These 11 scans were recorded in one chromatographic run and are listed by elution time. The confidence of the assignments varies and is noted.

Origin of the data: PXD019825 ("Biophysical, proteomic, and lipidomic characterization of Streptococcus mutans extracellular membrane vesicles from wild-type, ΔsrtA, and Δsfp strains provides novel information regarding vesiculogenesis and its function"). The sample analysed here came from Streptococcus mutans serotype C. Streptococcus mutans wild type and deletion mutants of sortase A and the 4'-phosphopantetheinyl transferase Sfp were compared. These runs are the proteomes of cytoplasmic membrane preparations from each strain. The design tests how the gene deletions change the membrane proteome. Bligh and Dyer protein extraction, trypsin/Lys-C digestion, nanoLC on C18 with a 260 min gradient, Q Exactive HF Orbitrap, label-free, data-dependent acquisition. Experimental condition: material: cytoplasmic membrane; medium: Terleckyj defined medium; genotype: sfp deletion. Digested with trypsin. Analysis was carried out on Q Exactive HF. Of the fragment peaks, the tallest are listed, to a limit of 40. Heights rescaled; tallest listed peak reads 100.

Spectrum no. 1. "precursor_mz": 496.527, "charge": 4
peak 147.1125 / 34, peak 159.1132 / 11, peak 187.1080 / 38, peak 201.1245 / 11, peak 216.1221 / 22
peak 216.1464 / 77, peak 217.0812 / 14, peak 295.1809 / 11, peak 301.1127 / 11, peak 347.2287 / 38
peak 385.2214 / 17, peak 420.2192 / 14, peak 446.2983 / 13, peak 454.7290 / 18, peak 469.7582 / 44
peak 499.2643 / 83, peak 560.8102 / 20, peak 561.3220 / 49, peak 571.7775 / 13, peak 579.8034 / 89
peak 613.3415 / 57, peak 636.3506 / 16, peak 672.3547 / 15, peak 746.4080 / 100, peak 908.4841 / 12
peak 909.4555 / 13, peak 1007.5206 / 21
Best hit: RVENPKDVLSVGQDVTVK
Estimated confidence: 0.99
From protein: 30S ribosomal protein S1 (rpsA, A0AAX1K3H4)
Residues: 315-332
Observed mass: 1982.079 Da
Order not fixed by the main ion series: R1-E3, P5-D7, L9-V11, G12-Q13, T16-V17
Explained peaks:
m/z 147.11: y1
m/z 159.11: int(SV-CO)
m/z 187.11: int(SV)
m/z 201.12: int(LS)
m/z 301.11: int(GQD)
m/z 347.23: y3
m/z 385.22: b3
m/z 420.22: b7++
m/z 446.30: y4
m/z 469.76: b8++
m/z 499.26: b4
m/z 560.81: b10-H2O++
m/z 561.32: y5
m/z 672.35: y6-NH3
m/z 746.41: y7

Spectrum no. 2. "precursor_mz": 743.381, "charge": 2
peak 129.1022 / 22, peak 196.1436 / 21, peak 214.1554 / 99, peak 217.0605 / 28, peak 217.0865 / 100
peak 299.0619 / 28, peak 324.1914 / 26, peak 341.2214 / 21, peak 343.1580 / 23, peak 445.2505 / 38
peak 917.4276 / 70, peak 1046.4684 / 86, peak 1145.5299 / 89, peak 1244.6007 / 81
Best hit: QIVVEDELDNGVR
Estimated confidence: 0.90
From protein: 3-dehydroquinate synthase (aroB, Q8DUW2)
Residues: 227-239
Observed mass: 1484.747 Da
Order not fixed by the main ion series: Q1-I2, D6-D9, N10-R13
Explained peaks:
m/z 214.16: a2
m/z 324.19: b3-NH3
m/z 341.22: b3
m/z 343.16: int(LDN)
m/z 445.25: y4
m/z 917.43: y8
m/z 1046.47: y9
m/z 1145.53: y10
m/z 1244.60: y11

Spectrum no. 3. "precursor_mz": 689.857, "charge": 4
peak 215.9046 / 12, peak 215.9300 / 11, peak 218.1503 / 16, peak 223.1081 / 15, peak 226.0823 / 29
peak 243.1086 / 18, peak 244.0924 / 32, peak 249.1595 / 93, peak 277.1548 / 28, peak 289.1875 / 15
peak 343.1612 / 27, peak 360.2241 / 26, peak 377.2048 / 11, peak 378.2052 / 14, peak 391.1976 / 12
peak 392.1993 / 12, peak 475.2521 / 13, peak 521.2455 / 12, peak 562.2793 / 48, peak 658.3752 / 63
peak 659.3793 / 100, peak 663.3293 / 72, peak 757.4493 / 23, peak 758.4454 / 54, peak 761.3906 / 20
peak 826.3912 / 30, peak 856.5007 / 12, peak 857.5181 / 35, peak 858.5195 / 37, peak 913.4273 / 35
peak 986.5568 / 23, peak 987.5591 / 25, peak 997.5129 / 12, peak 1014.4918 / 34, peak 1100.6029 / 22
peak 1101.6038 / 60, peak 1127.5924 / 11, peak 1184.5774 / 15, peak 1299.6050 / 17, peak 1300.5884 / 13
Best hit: NQEYRPLLLTTKDGLTSYTSDAAAK
Estimated confidence: 0.99
From protein: Glucosyltransferase-S (gtfD, P49331)
Residues: 766-790
Observed mass: 2755.399 Da
Order not fixed by the main ion series: N1-Q2, E3-K12, G14-T16, A24-K25
Explained peaks:
m/z 218.15: y2
m/z 226.08: b2-NH3
m/z 243.11: b2
m/z 289.19: y3
m/z 360.22: y4
m/z 475.25: y5
m/z 562.28: y6
m/z 663.33: y7
m/z 761.39: b20+++
m/z 826.39: y8
m/z 913.43: y9
m/z 997.51: b8-NH3
m/z 1184.58: y12
m/z 1299.61: y13
Further peaks fit a co-eluting peptide: YLNEVVPALTEK, 2+, precursor 688.38. Ions: b2 277.15, y3 377.20, b3 391.20, y6 658.38, y7 757.45, b10 1100.60

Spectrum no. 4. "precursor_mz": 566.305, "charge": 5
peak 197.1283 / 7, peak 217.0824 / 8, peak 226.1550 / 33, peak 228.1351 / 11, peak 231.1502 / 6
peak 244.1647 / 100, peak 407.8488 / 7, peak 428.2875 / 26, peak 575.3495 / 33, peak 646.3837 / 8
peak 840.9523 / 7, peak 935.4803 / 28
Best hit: KVSIFASEDGIIHTNPKYDGANIIPK
Estimated confidence: 0.60
Could also be: other (confidence 0.40)
Observed mass: 2826.489 Da
Explained peaks:
m/z 217.08: int(SE)
m/z 226.16: y2-H2O
m/z 228.14: int(NI)
m/z 244.16: y2
m/z 428.29: b4
m/z 575.35: b5
m/z 646.38: b6
m/z 840.95: y15++

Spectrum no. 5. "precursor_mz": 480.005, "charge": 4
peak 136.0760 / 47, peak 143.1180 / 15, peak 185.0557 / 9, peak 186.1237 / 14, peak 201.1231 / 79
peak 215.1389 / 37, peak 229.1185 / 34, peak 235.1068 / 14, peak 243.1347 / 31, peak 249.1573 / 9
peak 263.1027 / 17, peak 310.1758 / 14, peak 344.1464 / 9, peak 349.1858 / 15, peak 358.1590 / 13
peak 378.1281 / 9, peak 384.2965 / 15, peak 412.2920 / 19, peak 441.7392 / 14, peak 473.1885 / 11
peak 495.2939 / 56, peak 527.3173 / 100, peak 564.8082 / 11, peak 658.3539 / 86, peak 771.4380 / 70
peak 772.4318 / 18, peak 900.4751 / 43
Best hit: KLGIDFDDLELYGKYK
Estimated confidence: 0.99
From protein: Formate--tetrahydrofolate ligase (fhs, A0AAX1K3Y7)
Residues: 22-37
Observed mass: 1915.991 Da
Order not fixed by the main ion series: K1-I4, F6-L9, G13-K14, Y15-K16
Explained peaks:
m/z 136.08: Y immonium
m/z 186.12: int(GK)
m/z 201.12: int(ID-CO)
m/z 215.14: int(LE-CO)
m/z 229.12: int(ID)
m/z 235.11: int(DF-CO)
m/z 243.13: int(LE)
m/z 263.10: int(DF)
m/z 310.18: y2
m/z 344.15: int(DDL)
m/z 349.19: int(YGK)
m/z 358.16: int(DLE)
m/z 378.13: int(DFD)
m/z 384.30: a4
m/z 412.29: b4
m/z 441.74: y7-H2O++
m/z 473.19: int(DDLE)
m/z 495.29: y4
m/z 527.32: b5
m/z 658.35: y5
m/z 771.44: y6
m/z 900.48: y7

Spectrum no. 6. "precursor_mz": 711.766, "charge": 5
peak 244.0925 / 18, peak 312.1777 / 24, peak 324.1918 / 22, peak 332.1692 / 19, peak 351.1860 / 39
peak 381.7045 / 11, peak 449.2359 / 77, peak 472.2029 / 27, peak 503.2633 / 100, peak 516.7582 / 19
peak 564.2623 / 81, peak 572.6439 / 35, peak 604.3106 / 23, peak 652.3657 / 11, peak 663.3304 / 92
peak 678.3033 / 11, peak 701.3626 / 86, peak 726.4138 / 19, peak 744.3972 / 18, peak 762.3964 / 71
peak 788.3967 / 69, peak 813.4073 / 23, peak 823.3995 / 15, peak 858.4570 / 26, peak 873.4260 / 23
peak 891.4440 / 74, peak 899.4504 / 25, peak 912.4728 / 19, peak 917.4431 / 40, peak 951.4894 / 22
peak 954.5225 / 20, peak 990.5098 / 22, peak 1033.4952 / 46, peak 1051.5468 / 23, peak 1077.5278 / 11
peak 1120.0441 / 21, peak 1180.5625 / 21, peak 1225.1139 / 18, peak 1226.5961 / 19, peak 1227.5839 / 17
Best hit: QVILTDHNEFQQSIADIREVEVVEVVDHHR
Estimated confidence: 0.90
From protein: Probable manganese-dependent inorganic pyrophosphatase (ppaC, O68579)
Residues: 71-100
Observed mass: 3553.794 Da
Order not fixed by the main ion series: Q1-Q12, S13-I14, A15-D16, I17-V22, H29-R30
Explained peaks:
m/z 244.09: int(NE)
m/z 312.18: y2
m/z 324.19: b3-NH3
m/z 332.17: y5++
m/z 381.70: y6++
m/z 449.24: y3
m/z 516.76: b9-H2O++
m/z 564.26: y4
m/z 572.64: y14+++
m/z 652.37: b6-H2O
m/z 663.33: y5
m/z 701.36: y18+++
m/z 744.40: y6-H2O
m/z 762.40: y6
m/z 858.46: y14++
m/z 873.43: y7-H2O
m/z 891.44: y7
m/z 951.49: y16++
m/z 990.51: y8
m/z 1033.50: b9-NH3
m/z 1051.55: y18++
m/z 1180.56: b10-NH3
m/z 1225.11: b21-NH3++
Further peaks fit a co-eluting peptide: DLNELGVKADGNKVIFTLESPTPQMK, 4+, precursor 711.87. Ions: b4 472.20, y4 503.26, y5 604.31, y7 788.40, y8 917.44, b12 1226.60

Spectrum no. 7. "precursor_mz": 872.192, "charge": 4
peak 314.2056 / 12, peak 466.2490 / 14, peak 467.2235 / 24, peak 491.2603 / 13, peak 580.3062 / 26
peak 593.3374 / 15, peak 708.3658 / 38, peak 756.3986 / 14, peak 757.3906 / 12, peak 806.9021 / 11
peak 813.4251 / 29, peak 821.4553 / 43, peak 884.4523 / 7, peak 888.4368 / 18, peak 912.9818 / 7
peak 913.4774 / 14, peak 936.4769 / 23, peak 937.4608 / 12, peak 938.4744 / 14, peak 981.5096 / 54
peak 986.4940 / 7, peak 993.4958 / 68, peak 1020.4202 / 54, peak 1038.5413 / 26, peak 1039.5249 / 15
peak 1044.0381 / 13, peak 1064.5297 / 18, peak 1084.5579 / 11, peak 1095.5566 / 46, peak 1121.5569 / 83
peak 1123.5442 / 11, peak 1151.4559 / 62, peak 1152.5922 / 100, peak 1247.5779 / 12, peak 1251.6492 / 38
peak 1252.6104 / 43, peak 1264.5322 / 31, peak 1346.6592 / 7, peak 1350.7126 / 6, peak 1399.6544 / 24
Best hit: VITVDNVSPLLDHHNAVYVFMGAGDIQLYER
Estimated confidence: 0.90
From protein: UDP-N-acetylmuramate--L-alanine ligase (murC, Q8DSP4)
Residues: 408-438
Observed mass: 3484.739 Da
Order not fixed by the main ion series: V1-T3, V4-V17, Y18-V19, Y29-R31
Explained peaks:
m/z 314.21: b3
m/z 467.22: y3
m/z 580.31: y4
m/z 708.37: y5
m/z 821.46: y6
m/z 912.98: b17++
m/z 913.48: b17++ iso1
m/z 936.48: y7
m/z 993.50: y8
m/z 1044.04: b19++
m/z 1064.53: y9
m/z 1121.56: y10
m/z 1252.61: y11
m/z 1399.65: y12
Further peaks fit a co-eluting peptide: TPLADDEYDMIVVGGGPAGYYAAIR, 3+, precursor 872.09. Ions: y5 593.34, y6 756.40, y7 813.43, y9 981.51, y11 1095.56, b10 1151.46, y13 1251.65, b11 1264.53, y14 1350.71

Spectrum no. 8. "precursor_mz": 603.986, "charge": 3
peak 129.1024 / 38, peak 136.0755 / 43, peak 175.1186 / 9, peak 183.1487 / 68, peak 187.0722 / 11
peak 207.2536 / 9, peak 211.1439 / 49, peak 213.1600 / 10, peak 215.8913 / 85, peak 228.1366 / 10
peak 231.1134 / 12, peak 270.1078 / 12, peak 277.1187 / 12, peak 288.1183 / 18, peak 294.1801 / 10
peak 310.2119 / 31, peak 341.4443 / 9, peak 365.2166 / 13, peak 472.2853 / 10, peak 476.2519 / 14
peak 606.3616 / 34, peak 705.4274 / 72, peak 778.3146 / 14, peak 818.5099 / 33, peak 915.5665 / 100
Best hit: EFMTGETVPIVLQAFK
Estimated confidence: 0.90
From protein: Glutamate--tRNA ligase (gltX, A0AAX1K1D0)
Residues: 395-410
Observed mass: 1808.936 Da
Order not fixed by the main ion series: E1-F2, M3-V8, L12-Q13, F15-K16
Explained peaks:
m/z 129.10: y1-H2O
m/z 183.15: int(PI-CO)
m/z 187.07: int(GE)
m/z 211.14: int(PI)
m/z 213.16: int(IV)
m/z 270.11: int(TGE-H2O)
m/z 277.12: b2
m/z 288.12: int(TGE)
m/z 294.18: y2
m/z 310.21: int(VPI)
m/z 365.22: y3
m/z 476.25: y4-NH3
m/z 606.36: y5
m/z 705.43: y6
m/z 778.31: b7-H2O
m/z 818.51: y7
m/z 915.57: y8

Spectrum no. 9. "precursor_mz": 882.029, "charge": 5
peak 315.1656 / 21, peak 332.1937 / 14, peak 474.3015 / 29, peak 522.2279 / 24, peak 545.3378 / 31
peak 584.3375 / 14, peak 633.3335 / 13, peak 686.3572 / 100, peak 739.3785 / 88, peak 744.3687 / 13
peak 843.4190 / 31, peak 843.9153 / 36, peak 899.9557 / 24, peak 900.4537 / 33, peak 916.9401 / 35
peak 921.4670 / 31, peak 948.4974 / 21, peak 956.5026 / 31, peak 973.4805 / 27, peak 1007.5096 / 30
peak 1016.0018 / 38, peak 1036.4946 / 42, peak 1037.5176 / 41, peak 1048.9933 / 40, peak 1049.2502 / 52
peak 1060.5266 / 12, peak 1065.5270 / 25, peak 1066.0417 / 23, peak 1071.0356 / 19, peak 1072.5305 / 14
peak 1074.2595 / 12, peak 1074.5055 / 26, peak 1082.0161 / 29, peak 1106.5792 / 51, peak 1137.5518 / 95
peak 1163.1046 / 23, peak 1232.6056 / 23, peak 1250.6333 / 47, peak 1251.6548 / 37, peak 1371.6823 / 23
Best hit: LTSDAQTGHQMTYQEFDKIAQTLIAQDERYAIPYFNAK
Estimated confidence: 0.60
Could also be: other (confidence 0.40)
Observed mass: 4405.109 Da
Explained peaks:
m/z 315.17: y3-NH3
m/z 332.19: y3
m/z 686.36: y11++
m/z 739.38: y6
m/z 843.42: y14++
m/z 843.92: y14++ iso1
m/z 899.96: y15++
m/z 900.45: y15++ iso1
m/z 956.50: y16++
m/z 1106.58: y19++
m/z 1163.10: y20++
m/z 1371.68: y11

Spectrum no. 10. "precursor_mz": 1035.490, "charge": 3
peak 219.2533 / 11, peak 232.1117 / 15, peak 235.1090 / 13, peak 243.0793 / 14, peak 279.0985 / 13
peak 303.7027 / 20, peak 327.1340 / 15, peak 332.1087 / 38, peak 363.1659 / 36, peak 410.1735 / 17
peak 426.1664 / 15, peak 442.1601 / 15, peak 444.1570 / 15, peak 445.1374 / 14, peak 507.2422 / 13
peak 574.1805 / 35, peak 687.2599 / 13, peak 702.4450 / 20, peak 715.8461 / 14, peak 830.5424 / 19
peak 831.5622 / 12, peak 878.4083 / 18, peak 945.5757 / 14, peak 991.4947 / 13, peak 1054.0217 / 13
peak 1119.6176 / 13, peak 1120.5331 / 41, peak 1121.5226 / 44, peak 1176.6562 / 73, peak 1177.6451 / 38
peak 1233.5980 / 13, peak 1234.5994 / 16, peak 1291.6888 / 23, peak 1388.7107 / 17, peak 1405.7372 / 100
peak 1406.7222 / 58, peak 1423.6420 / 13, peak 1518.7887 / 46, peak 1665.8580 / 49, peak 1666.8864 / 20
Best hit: QMSDELFFDYYFINDGSSDKTLTVLR
Estimated confidence: 0.90
Observed mass: 3103.448 Da
Order not fixed by the main ion series: Q1-F8, D9-Y11, T21-R26
Explained peaks:
m/z 232.11: a2
m/z 243.08: b2-NH3
m/z 279.10: int(DY)
m/z 327.13: int(YY)
m/z 332.11: int(SDE)
m/z 426.17: int(FDY)
m/z 442.16: int(DYY)
m/z 444.16: b4-H2O
m/z 445.14: b4-NH3
m/z 574.18: b5-NH3
m/z 687.26: b6-NH3
m/z 702.45: y6
m/z 830.54: y7
m/z 945.58: y8
m/z 1054.02: y18++
m/z 1119.62: y10
m/z 1176.66: y11
m/z 1291.69: y12
m/z 1388.71: y13-NH3
m/z 1405.74: y13
m/z 1518.79: y14
m/z 1665.86: y15

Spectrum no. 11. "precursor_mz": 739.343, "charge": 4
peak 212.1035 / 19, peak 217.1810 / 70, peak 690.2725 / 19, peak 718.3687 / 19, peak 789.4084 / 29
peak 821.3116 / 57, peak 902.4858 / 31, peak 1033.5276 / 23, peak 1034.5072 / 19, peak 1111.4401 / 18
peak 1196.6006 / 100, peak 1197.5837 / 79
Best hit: YGEEPNMFAALAYDSVYMIADAAKDAK
Estimated confidence: 0.90
From protein: ABC transporter substrate-binding protein (IGS65_000420, A0AAX1K2I9)
Residues: 311-337
Observed mass: 2953.343 Da
Order not fixed by the main ion series: Y1-N6, F8-V16, D21-K27
Explained peaks:
m/z 212.10: int(PN)
m/z 690.27: b6
m/z 718.37: y7
m/z 789.41: y8
m/z 821.31: b7
m/z 902.49: y9
m/z 1033.53: y10
m/z 1196.60: y11